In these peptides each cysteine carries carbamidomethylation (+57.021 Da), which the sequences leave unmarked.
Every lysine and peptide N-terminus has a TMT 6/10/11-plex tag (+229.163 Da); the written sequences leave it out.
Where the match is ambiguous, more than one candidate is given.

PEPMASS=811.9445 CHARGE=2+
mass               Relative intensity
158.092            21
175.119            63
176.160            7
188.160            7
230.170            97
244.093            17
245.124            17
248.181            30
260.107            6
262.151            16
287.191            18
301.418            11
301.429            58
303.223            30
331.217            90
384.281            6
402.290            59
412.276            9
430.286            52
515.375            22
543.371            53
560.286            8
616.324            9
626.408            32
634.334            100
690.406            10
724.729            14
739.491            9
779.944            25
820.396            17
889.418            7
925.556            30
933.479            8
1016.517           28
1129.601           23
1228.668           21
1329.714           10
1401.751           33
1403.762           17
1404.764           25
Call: TVLM(ox)LADQMISR [secure, 99%]
Modifications: oxidation on M4; Molecular formula: C66[13C]4H124N17[15N]O21S2; Mass error: +0.6 ppm; Explained intensity: 77%; Cleavages seen: 8 of 11; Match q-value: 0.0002; Precursor neutral mass: 1621.874 Da; Order taken from the database: A6-D7, Q8-I10
Assigned peaks: y1 175.119; y2 262.151; y5 634.334; y7 820.396; y8 933.479; b1 331.217; b2 430.286; b3 543.371; b4 690.406; y1-NH3 158.092; y2-NH3 245.124; y5-H2O 616.324; y9-CH4SO 1016.517; y10-CH4SO 1129.601; y11-CH4SO 1228.668; b2-H2O 412.276; b4-CH4SO 626.408; b5-CH4SO 739.491; b7-CH4SO 925.556; a1 303.223; a2 402.290; a3 515.375; precursor-CH4SO++ 779.944; internal DQ 244.093; internal QM 260.107; intact tag 230.170

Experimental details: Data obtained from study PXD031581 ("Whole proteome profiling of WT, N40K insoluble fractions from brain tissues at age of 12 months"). The origin of the sample is Mus musculus. Conditions of this sample: run type: fraction series; material: hippocampus; time: 12 months of age; extract: RIPA-insoluble fraction (8 M urea, 2% SDS); tmt mix: wild type and N40K transgenic; fraction: 36. Proteolytic enzyme: trypsin. For these measurements the instrument was Q Exactive HF and fragmentation was done by HCD.